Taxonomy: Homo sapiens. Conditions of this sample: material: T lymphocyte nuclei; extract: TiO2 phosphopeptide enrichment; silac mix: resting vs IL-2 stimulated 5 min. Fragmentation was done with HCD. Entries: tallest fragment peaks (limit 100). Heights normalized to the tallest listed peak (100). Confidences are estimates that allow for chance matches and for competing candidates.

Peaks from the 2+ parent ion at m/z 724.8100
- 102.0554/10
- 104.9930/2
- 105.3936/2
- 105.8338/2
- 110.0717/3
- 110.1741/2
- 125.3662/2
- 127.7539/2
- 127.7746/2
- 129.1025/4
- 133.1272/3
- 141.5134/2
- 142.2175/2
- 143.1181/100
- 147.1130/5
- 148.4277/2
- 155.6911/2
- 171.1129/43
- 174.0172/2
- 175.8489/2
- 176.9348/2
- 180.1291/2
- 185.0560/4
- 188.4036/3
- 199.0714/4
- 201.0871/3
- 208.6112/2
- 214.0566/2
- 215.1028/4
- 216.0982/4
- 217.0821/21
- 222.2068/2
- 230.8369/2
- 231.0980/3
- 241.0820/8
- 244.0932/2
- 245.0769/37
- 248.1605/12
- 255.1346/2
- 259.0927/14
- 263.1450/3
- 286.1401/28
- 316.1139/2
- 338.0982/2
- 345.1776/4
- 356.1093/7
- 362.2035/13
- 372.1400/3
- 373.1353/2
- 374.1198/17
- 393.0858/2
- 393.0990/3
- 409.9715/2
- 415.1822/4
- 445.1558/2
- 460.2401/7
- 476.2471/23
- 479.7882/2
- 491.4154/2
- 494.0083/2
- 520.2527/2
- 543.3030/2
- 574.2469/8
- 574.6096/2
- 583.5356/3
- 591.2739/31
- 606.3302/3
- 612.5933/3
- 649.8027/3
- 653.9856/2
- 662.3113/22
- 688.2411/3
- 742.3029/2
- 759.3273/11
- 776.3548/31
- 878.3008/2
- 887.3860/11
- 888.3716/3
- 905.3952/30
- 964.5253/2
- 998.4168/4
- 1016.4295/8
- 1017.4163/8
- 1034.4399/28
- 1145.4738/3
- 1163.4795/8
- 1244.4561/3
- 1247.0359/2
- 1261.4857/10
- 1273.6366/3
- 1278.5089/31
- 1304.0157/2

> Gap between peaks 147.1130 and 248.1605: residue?
The residue matching the gap of 101.0475 is threonine (T), residue mass 101.0477.

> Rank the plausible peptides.
AVDEEENADNNTK
Match confidence: 99%

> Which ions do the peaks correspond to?
immonium E at 102.0554; y1-H2O at 129.1025; a2 at 143.1181; y1 at 147.1130; b2 at 171.1129; int VD at 215.1028; int NT at 216.0982; int DE-CO at 217.0821; int EE-CO at 231.0980; int EE-H2O at 241.0820; int EN at 244.0932; int DE at 245.0769; y2 at 248.1605; int EE at 259.0927; b3 at 286.1401; y3-NH3 at 345.1776; int DEE-H2O at 356.1093; y3 at 362.2035; int EEN at 373.1353; int DEE at 374.1198; b4 at 415.1822; y4 at 476.2471; y5-NH3 at 574.2469; y5 at 591.2739; y6 at 662.3113; y7-NH3 at 759.3273; y7 at 776.3548; y8-H2O at 887.3860; y8-NH3 at 888.3716; y8 at 905.3952; y9-H2O at 1016.4295; y9-NH3 at 1017.4163; y9 at 1034.4399; y10-H2O at 1145.4738; y10 at 1163.4795; y11-NH3 at 1261.4857; y11 at 1278.5089

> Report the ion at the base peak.
Assignment for m/z 143.1181: a2, i.e. the first 2 residues (AV), charge 1+, minus CO.

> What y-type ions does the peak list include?
y1, y2, y3, y4, y5, y6, y7, y8, y9, y10 and y11.

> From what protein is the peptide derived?
Transferrin receptor protein 1 (TFRC, P02786), residues 41 to 53.